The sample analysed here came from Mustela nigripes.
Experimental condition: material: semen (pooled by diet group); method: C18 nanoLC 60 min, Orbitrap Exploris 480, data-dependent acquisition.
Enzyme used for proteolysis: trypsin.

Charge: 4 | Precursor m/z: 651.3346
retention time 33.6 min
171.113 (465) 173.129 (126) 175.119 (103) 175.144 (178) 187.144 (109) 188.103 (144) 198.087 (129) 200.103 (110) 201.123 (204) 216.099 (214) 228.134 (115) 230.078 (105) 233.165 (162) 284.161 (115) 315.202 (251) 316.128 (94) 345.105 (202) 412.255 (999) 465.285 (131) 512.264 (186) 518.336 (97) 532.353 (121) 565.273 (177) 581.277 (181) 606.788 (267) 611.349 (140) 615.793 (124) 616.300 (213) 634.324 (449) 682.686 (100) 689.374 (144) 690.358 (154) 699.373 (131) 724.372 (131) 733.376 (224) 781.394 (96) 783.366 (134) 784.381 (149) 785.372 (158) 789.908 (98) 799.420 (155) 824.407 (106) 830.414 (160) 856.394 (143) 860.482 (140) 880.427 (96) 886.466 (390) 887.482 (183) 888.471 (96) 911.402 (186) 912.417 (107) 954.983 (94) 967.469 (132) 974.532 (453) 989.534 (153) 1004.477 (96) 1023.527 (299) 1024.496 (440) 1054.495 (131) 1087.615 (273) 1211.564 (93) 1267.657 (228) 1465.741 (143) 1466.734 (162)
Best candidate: IGSN[Deamidated]ALHMAQLPTPFHSTSQAPPAK - tentative; IGSNALHMAQLPTPFHSTSQAPPAK picked at isotope +1 - tentative
The 1 Da shift has two readings: isotope or deamidation.
Assignments for the first candidate:
mz,ion
171.113,b2
188.103,internal-SQ-CO
198.087,internal-SQ-H2O
200.103,internal-AQ
201.123,y2-NH3
216.099,internal-SQ
315.202,y3
412.255,y4
512.264,y10++
611.349,y6
634.324,y12++
682.686,y19+++
724.372,y14-H2O++
733.376,y14++
781.394,b15-H2O++
789.908,y15++
799.420,y8
830.414,y24+++
886.466,y9
954.983,y18++
1023.527,y10
1024.496,b10
1267.657,y12
1465.741,y14
1466.734,y14 isotope